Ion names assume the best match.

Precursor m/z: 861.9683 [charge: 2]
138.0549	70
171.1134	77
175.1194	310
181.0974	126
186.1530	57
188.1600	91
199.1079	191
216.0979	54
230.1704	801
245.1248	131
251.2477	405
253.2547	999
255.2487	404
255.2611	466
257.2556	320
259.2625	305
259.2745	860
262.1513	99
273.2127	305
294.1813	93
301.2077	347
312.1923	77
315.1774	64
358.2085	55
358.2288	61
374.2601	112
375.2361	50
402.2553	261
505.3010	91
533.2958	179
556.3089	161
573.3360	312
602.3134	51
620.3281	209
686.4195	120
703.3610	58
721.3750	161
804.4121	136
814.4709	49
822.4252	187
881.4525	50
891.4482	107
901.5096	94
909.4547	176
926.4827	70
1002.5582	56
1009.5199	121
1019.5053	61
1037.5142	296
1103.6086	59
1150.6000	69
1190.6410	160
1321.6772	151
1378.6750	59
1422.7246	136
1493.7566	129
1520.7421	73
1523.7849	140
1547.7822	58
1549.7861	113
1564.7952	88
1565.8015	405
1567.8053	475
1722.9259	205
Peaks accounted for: {"y1+ +R": 175.1194, "y2+ +S": 262.1513, "y3+ +I": 375.2361, "y5+ +PT": 573.3360, "y6+ +L": 686.4195, "y7+ +Q": 814.4709, "y8+ +S": 901.5096, "y9+ +T": 1002.5582, "y10+ +T": 1103.6086, "y11+ +S": 1190.6410, "y12+ +M": 1321.6772, "y13+ +T": 1422.7246, "b1+ +(tmt)-A": 301.2077, "b2+ +T": 402.2553, "b3+ +M": 533.2958, "b4+ +S": 620.3281, "b5+ +T": 721.3750, "b6+ +T": 822.4252, "b7+ +S": 909.4547, "b8+ +Q": 1037.5142, "b9+ +L": 1150.6000, "y2-NH3+": 245.1248, "y3-NH3+": 358.2085, "y5-NH3+": 556.3089, "b4-H2O+": 602.3134, "b5-H2O+": 703.3610, "b6-H2O+": 804.4121, "b7-H2O+": 891.4482, "b8-H2O+": 1019.5053, "a1+": 273.2127, "a2+": 374.2601, "a3+": 505.3010, "a8+": 1009.5199, "precursor+": 1722.9259, "internal LPT-H2O": 294.1813, "internal LPT": 312.1923, "tag ion": 230.1704}
Best hit: (tmt)-ATMSTTSQLPTISR [99%]
Mods: a TMT 6/10/11-plex tag on the N-terminus; Molecular formula: C69[13C]4H128N19[15N]O25S; Precursor error: +2.1 ppm; Matched intensity: 49%; Bonds covered: 12 of 13; Measured neutral mass: 1721.922 Da; Order taken from the database: P10-T11

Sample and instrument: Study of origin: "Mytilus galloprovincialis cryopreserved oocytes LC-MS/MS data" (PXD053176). Organism: Mytilus galloprovincialis. Conditions of this sample: material: oocytes; multiplexed conditions: seawater control, DMSO 1.5 M, ethylene glycol 1.5 M, each cryoprotectant with flash freezing or monitored slow freezing; fraction: 6. Protease: trypsin. Spectra were acquired on LTQ Orbitrap Elite.